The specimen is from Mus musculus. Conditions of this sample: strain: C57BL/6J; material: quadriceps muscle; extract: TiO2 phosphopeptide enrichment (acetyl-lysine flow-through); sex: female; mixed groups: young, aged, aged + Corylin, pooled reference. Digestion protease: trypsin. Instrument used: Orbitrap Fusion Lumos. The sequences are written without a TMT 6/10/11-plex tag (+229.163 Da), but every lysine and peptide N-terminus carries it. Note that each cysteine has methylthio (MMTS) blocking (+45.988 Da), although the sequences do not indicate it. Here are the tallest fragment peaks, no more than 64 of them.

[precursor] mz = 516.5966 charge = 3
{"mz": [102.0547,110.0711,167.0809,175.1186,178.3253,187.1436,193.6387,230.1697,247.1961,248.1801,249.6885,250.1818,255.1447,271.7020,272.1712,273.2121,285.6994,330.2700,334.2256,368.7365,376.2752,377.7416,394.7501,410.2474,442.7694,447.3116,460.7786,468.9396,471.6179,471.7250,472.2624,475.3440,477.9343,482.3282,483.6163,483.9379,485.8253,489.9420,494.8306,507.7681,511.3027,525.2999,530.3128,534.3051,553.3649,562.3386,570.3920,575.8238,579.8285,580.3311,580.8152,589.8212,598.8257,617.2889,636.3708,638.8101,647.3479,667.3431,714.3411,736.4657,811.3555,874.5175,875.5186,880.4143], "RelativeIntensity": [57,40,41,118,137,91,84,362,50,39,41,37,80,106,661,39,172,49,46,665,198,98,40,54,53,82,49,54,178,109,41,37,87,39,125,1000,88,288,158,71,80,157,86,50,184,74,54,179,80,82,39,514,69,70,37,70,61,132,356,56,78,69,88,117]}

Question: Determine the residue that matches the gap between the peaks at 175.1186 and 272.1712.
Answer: Between the peaks lies a gap of 97.0526, matching proline (P), for which the residue mass is 97.0528.

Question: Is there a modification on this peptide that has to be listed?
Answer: Yes. Modification entry: phosphorylation on S5.

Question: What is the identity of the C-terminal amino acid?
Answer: That is arginine (R).

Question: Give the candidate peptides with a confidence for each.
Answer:
#1 RLAPS(ph)PSEEPR, probability 0.99

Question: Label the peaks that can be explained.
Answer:
imm(E)	102.0547
y1	175.1186
b1++	193.6387
cleaved tag	230.1697
b2++	250.1818
y2-NH3	255.1447
y2	272.1712
b3++	285.6994
b4++	334.2256
b5-H3PO4++	368.7365
b7-H3PO4++	460.7786
b2-NH3	482.3282
parent-H3PO4+++	483.9379
b8-H3PO4++	525.2999
b3-NH3	553.3649
b3	570.3920
b9-H3PO4++	589.8212
y5	617.2889
b9++	638.8101
y6	714.3411
b5-H3PO4	736.4657
y8-H3PO4	880.4143

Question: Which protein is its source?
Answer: LIM domain only 7 (Lmo7, A0AAQ4VMW3), residues 818 to 828.